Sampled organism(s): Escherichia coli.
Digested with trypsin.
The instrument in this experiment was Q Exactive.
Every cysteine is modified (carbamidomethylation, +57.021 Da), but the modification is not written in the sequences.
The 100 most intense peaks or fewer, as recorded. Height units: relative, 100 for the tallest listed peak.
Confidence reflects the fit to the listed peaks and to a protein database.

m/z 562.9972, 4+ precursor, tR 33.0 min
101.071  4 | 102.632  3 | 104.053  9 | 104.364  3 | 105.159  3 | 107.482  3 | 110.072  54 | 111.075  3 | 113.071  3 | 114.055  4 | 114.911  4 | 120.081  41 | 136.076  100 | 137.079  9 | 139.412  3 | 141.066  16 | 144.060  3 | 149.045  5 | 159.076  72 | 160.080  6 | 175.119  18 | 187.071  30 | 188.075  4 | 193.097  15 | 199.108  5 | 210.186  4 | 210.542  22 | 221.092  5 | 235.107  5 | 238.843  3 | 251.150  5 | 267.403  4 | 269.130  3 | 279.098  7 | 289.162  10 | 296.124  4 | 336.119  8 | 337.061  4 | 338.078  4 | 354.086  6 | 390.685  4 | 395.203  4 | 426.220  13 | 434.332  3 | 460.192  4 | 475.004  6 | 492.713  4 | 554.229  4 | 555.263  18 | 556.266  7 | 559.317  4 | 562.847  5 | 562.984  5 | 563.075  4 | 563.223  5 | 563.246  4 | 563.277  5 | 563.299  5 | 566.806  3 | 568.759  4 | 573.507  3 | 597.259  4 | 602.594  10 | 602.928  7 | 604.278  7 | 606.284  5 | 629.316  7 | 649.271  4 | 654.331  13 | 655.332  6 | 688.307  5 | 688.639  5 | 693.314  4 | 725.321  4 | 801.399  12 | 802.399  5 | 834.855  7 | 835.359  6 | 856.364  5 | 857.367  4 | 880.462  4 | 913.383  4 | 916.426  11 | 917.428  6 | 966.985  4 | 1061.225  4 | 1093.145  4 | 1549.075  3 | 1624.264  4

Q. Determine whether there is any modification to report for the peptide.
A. No reportable modification.

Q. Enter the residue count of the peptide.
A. The peptide has 21 residues.

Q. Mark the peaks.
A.
104.053: imm M
110.072: imm H
111.075: imm H isotope
120.081: imm F
136.076: imm Y
137.079: imm Y isotope
159.076: a2
160.080: a2 isotope
175.119: y1
187.071: b2
188.075: b2 isotope
193.097: internal GY-CO
221.092: internal GY
269.130: y4-H2O^2+
279.098: internal YD
289.162: y2
336.119: internal GYD
395.203: internal ASVH
426.220: y3
555.263: y4
556.266: y4 isotope
568.759: y9^2+
602.594: y16^3+
602.928: y16^3+ isotope
604.278: y10^2+
654.331: y5
655.332: y5 isotope
688.307: y19^3+
688.639: y19^3+ isotope
801.399: y6
802.399: y6 isotope
834.855: y15^2+
835.359: y15^2+ isotope
916.426: y7
917.428: y7 isotope

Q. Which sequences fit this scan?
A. DAASVHGESGMAGYDFVEHNR
Estimated confidence: 0.99
Other contenders: -

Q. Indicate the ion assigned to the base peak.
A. The signal at m/z 136.076 is annotated imm Y: the immonium ion of tyrosine.

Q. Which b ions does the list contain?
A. b2.

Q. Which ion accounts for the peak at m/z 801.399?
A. That peak, m/z 801.399, is y6: the last 6 residues (FVEHNR), charge 1+.

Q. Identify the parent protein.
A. Non-specific ribonucleoside hydrolase RihC (rihC, Q8XA41), residues 76 to 96.